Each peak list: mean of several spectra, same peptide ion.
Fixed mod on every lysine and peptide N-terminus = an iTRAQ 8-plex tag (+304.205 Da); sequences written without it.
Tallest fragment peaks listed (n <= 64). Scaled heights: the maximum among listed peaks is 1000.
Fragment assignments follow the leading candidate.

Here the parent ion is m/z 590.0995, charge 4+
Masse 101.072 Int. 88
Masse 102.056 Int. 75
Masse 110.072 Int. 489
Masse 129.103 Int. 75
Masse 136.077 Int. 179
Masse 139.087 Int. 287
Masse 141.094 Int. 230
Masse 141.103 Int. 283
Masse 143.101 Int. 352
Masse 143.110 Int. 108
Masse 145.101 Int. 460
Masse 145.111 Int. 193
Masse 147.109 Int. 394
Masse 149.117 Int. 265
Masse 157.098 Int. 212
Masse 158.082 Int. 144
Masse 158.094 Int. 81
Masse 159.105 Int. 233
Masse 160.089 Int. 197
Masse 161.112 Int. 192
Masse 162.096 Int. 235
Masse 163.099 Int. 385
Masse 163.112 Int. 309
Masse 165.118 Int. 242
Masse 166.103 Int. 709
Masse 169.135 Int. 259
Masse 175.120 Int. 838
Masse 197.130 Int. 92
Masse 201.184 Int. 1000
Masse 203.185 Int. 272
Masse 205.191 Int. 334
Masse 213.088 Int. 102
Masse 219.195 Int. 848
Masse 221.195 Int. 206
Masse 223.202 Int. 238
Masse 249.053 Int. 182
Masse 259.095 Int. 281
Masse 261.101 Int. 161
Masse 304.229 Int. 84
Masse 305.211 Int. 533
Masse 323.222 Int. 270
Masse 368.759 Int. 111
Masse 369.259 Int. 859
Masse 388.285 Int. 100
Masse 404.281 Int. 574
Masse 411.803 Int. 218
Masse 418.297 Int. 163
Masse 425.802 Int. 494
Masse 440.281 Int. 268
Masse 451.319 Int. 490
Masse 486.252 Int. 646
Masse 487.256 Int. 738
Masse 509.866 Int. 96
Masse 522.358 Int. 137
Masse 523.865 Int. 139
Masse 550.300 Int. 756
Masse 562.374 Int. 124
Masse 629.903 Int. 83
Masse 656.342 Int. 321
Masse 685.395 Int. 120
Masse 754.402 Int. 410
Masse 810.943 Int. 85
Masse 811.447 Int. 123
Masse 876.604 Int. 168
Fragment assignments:
  369.259 b1 2+
  175.120 y1
  550.300 y10 2+
  305.211 cleaved tag
  425.802 b2 2+
  754.402 y14 2+
  656.342 y12 2+
  523.865 b4 2+
  811.447 y15 2+ M+1
  810.943 y15 2+
  629.903 b6 2+
  158.094 y1-NH3
Shortlist:
#1 KLPVPDSPGLRPTTDR | 0.90
Modified residues: only the fixed ones; Monoisotopic mass: 2356.3688 Da; Bonds covered: 5 of 15; Organism: Escherichia coli; Order taken from the database: P3-V4, P5-D6, S7-D15

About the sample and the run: Organism(s): Escherichia coli. MS/MS fragmentation: HCD.